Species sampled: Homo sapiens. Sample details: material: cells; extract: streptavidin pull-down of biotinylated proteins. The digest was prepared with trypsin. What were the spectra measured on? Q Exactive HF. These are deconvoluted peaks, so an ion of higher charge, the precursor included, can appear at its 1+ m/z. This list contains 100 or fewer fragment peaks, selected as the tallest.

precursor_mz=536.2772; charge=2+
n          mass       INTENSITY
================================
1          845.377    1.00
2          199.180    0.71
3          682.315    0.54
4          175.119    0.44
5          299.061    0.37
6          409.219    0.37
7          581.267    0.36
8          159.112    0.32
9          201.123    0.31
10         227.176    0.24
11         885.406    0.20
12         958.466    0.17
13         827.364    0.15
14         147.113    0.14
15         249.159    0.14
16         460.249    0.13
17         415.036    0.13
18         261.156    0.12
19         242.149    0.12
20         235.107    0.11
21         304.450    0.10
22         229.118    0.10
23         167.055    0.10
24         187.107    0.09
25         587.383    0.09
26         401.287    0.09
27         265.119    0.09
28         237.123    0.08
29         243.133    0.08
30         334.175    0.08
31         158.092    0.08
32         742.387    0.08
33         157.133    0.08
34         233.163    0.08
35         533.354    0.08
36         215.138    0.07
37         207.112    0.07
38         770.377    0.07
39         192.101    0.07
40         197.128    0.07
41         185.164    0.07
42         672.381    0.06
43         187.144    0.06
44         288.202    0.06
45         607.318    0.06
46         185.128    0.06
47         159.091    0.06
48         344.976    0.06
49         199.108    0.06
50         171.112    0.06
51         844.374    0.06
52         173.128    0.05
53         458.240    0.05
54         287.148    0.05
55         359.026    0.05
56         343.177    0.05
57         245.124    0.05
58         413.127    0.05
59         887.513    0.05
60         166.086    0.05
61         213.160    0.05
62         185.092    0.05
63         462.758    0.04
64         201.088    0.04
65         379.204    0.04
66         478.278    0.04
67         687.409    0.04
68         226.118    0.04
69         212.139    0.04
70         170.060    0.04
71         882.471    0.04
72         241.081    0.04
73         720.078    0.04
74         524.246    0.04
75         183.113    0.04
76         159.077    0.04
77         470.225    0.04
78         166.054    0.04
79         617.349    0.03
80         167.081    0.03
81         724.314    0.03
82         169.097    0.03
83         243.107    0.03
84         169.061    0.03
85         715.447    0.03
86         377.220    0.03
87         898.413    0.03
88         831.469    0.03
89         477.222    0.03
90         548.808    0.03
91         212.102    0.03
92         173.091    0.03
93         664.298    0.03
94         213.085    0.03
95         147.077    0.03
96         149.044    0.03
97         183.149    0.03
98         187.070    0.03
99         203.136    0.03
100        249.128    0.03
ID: LLYTGDFSR
Confidence: firm, 99%
Modifications: none | Formula: C49H74N12O15 | Calculated monoisotopic mass: 1070.5397 Da | Mass error: +0.2 ppm | Matched intensity: 44% | Cleavages seen: 7 of 8 | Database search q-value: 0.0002 | Precursor neutral mass: 1070.540 Da | Residues the ladder does not order: F7-S8
Assigned peaks:
y1-NH3	158.092
internal TG	159.077
y1	175.119
a2	199.180
internal FS-CO	207.112
b2	227.176
internal FS	235.107
internal YT-CO	237.123
y2-NH3	245.124
internal YT	265.119
y3	409.219
y4	524.246
y5	581.267
y6-H2O	664.298
y6	682.315
y7-H2O	827.364
y7	845.377
y8	958.466